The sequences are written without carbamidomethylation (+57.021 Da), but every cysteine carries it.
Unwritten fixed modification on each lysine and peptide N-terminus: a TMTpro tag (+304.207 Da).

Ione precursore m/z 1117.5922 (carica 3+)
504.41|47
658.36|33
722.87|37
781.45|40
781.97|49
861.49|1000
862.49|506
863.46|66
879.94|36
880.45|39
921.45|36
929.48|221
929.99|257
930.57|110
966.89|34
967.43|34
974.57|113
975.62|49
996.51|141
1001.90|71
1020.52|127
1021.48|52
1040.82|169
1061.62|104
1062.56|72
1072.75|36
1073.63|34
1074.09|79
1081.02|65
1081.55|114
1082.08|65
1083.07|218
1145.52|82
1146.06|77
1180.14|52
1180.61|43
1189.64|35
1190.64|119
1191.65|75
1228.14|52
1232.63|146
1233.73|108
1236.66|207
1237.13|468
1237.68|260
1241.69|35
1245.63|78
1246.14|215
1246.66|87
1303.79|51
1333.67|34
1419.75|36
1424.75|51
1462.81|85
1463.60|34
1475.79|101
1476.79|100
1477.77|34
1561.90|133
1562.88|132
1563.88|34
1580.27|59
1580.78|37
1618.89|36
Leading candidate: ATDDVDVVITEVGGTVGDIESLPFLETVR
Confidence in the match: 99%
Alternatives: none close
Modifications: only the fixed ones; Elemental formula: C141[13C]7H241N33[15N]2O52; Monoisotopic mass: 3349.7465 Da; Error: +2.5 ppm; Backbone bonds with an ion: 14 of 28; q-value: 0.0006; Protein match: CTP synthase (pyrG, A0A291Q5H8); Taxon: Streptomyces formicae; Precursor neutral mass: 3349.755 Da
Marked peaks: 861.49: y7 | 862.49: y7 13C | 1237.13: b22-H2O^2+ | 929.48: b16-H2O^2+ | 1246.14: b22^2+ | 1232.63: b9 | 1561.90: b12 | 1562.88: b12 13C | 1020.52: b7 | 1190.64: y10 | 1081.55: b19^2+ | 974.57: y8 | 1233.73: b9 13C | 1061.62: y9 | 1475.79: y13 | 1476.79: y13 13C | 1462.81: b11 | 1145.52: b20^2+ | 1191.65: y10 13C | 1062.56: y9 13C | 1180.14: b21-H2O^2+ | 1021.48: b7 13C | 1303.79: y11 | 975.62: y8 13C | 504.41: y4 | 1618.89: b13 | 879.94: b15-H2O^2+ | 921.45: b6 | 1333.67: b10

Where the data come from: The sample comes from Streptomyces formicae. Recorded for this sample: material: whole-cell biomass; medium: SFM agar; time: 5 days growth. The digestion used trypsin. Which instrument and fragmentation? Orbitrap Eclipse and CID. Fragment tolerance: 0.5 m/z.